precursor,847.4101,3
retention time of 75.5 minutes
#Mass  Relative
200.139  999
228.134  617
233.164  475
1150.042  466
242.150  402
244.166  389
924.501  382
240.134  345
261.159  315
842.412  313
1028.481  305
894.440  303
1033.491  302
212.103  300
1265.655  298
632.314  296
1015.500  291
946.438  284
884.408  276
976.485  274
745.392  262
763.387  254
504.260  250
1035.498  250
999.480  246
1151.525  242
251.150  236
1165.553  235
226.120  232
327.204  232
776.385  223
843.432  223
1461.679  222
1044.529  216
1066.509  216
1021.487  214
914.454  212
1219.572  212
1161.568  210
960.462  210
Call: LQEDYDRIQLADWMEDKFPK (prob. 90%)
Modifications: none
Calculated monoisotopic mass: 2539.2053 Da
Explained intensity: 24%
Precursor neutral mass: 2539.208 Da
Residues whose order the peaks leave open: L1-Q2, E3-I8, L10-W13, E15-F18, P19-K20
Peak labels:
* 242.150 = b_2
* 244.166 = y_2
* 745.392 = y_6-H2O
* 763.387 = y_6
* 894.440 = y_7
* 1015.500 = b_8-H2O
* 1033.491 = b_8
* 1150.042 = y_18++
* 1161.568 = b_9

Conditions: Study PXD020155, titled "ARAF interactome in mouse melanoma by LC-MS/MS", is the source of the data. Derived from Mus musculus. The proteins underwent trypsin digestion. The mass spectrometer used was Q Exactive HF-X, with HCD as the fragmentation method.